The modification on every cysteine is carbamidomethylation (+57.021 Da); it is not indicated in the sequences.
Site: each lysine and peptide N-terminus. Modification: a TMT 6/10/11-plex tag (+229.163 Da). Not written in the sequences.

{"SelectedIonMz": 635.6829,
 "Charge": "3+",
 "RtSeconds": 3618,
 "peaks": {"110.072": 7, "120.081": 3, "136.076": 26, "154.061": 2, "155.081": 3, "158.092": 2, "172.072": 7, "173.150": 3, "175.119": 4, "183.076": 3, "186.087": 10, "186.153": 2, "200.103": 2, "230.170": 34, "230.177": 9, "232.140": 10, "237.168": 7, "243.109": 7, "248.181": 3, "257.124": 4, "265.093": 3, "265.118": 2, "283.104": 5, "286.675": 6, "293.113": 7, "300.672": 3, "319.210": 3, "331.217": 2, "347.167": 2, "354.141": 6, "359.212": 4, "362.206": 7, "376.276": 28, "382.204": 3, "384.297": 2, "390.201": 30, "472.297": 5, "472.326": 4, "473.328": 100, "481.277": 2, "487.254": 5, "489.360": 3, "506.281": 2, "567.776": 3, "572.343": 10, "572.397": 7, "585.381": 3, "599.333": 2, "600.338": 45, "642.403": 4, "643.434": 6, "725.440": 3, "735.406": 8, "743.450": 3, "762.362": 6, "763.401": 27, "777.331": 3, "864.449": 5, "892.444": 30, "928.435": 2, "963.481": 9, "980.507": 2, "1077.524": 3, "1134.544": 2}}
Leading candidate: CPLYEANGQAVPK - high
PTMs: only the fixed ones
Formula: C79[13C]8H139N19[15N]2O24S
Error: +1.9 ppm
Matched intensity: 76%
Protein: Lysine-specific histone demethylase 1A (KDM1A, O60341)
Measured neutral mass: 1904.027 Da
Residues the ladder does not order: none
Annotation: [(473.328, "y2"), (600.338, "b3"), (230.170, "tag ion"), (390.201, "b1"), (892.444, "b5"), (376.276, "y1"), (763.401, "b4"), (136.076, "immonium Y"), (572.343, "a3"), (186.087, "int AN"), (963.481, "b6"), (735.406, "a4"), (362.206, "a1"), (293.113, "int YE"), (237.168, "y2²⁺"), (172.072, "int NG"), (572.397, "y3"), (243.109, "int ANG"), (643.434, "y4"), (864.449, "a5"), (487.254, "b2"), (257.124, "int GQA"), (1077.524, "b7"), (200.103, "int QA"), (1134.544, "b8"), (158.092, "int AN-CO"), (265.118, "int YE-CO")]

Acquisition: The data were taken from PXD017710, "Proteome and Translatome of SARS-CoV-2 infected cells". The biological material was derived from Homo sapiens. Sample conditions: run type: fraction series; material: cells; fraction: 4. Enzyme used for proteolysis: trypsin. Fragment spectra were generated by HCD and measured on Q Exactive HF.